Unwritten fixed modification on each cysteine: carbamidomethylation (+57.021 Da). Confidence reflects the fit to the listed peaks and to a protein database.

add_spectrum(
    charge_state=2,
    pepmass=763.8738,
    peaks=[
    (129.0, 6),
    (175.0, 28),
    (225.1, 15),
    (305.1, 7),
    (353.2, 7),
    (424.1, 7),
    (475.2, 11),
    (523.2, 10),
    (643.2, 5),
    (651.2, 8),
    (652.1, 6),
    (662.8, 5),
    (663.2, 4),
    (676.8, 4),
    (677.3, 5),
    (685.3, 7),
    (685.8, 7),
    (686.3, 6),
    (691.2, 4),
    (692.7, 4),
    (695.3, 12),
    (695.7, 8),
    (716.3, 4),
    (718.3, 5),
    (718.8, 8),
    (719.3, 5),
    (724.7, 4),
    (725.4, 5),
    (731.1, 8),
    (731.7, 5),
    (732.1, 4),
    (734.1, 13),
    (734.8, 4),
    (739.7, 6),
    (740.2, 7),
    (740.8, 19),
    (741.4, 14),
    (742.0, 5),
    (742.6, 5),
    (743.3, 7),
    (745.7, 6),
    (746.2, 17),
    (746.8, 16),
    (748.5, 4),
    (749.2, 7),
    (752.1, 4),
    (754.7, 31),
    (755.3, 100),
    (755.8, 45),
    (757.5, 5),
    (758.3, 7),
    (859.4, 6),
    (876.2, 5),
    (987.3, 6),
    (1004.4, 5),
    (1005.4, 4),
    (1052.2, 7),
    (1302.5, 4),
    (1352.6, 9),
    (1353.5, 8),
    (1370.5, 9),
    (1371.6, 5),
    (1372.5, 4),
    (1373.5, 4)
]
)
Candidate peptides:
1) HSQAVQGQSEGSRR - firm
Chemical formula: C59H99N25O23
Calculated mass: 1525.7346 Da
Precursor error: -1.0 ppm
Bonds covered: 8 of 13
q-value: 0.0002
Source protein: Filaggrin (FLG, P20930)
Organism: Homo sapiens
Stretches of unproven order: G7-E10, G11-R13
Annotation: 175.0 [y1], 475.2 [y4], 1004.4 [y9], 1302.5 [y12], 695.3 [y13^2], 225.1 [b2], 353.2 [b3], 424.1 [b4], 523.2 [b5], 651.2 [b6], 1352.6 [b13], 859.4 [y8-NH3], 755.3 [precursor-H2O^2], 755.8 [precursor-NH3^2], 1005.4 [y9 isotope], 1353.5 [b13 isotope]

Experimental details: Sampled organism(s): Homo sapiens. Recorded for this sample: material: cervical cytology cells (ThinPrep liquid-based sample); method: Orbitrap Fusion Lumos, DDA. Digestion of the proteins employed trypsin. The fragment scans are low resolution (about ±0.5 m/z).